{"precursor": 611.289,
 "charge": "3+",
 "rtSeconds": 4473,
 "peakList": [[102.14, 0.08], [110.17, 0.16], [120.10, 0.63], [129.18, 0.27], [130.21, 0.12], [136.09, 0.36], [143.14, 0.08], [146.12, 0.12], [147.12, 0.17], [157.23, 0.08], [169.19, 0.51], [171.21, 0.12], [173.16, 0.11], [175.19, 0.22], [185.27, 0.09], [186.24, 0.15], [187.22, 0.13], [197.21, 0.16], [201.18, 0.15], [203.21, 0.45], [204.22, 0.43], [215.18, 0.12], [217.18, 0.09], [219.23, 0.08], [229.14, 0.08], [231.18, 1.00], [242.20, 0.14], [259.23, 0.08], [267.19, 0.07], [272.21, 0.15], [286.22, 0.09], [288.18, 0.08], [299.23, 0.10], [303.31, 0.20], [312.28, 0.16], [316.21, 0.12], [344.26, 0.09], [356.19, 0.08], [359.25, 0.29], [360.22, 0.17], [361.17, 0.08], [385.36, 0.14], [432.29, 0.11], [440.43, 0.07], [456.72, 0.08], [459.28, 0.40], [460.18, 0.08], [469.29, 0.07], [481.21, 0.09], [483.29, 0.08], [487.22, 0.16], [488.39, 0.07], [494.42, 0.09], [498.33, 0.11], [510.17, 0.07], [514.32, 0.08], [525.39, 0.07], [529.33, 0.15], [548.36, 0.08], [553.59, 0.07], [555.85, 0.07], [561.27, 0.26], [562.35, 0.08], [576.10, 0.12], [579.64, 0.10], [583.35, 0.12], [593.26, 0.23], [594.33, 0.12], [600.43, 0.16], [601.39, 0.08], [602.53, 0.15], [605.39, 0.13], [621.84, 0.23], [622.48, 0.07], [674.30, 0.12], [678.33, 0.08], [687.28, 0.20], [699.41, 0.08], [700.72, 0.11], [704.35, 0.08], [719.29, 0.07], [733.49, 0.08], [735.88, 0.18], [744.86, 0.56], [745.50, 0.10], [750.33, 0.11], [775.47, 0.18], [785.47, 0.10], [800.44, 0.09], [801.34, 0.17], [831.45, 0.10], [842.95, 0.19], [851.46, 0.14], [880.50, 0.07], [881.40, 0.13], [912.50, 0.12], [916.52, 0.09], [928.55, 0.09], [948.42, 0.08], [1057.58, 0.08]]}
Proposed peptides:
#1 [+26.0157]-FGIDMNTDHTLEEVGK	probable, 85%
Modified residues: an acetaldehyde adduct on the N-terminus
Matched intensity: 45%
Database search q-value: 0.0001
Neutral mass: 1830.845 Da
Order not fixed by the main ion series: F1-G2
Peak annotations: [(110.17, "immonium H"), (120.10, "immonium F"), (129.18, "y1-H2O+"), (146.12, "a1+"), (147.12, "y1+"), (203.21, "a2+"), (204.22, "y2+"), (231.18, "b2+"), (286.22, "y3-NH3+"), (303.31, "y3+"), (316.21, "a3+"), (344.26, "b3+"), (432.29, "y4+"), (456.72, "y8++"), (459.28, "b4+"), (460.18, "b4+ isotope"), (514.32, "y9++"), (529.33, "b9++"), (555.85, "y10-H2O++"), (561.27, "y5+"), (605.39, "parent-H2O+++"), (621.84, "y11++"), (674.30, "y6+"), (678.33, "y12-H2O++"), (687.28, "b6-NH3+ or y12++"), (704.35, "b6+"), (744.86, "y13++"), (775.47, "y7+"), (801.34, "y14++"), (912.50, "y8+"), (1057.58, "b9+")]

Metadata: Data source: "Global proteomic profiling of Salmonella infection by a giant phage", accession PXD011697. Recorded for this sample: organism: Salmonella enterica serovar Typhimurium; material: cells; medium: M9CA medium with glucose. Proteins were proteolysed with trypsin. The spectra were recorded on Orbitrap Fusion Lumos. MS2 resolution: low (0.5 m/z tolerance).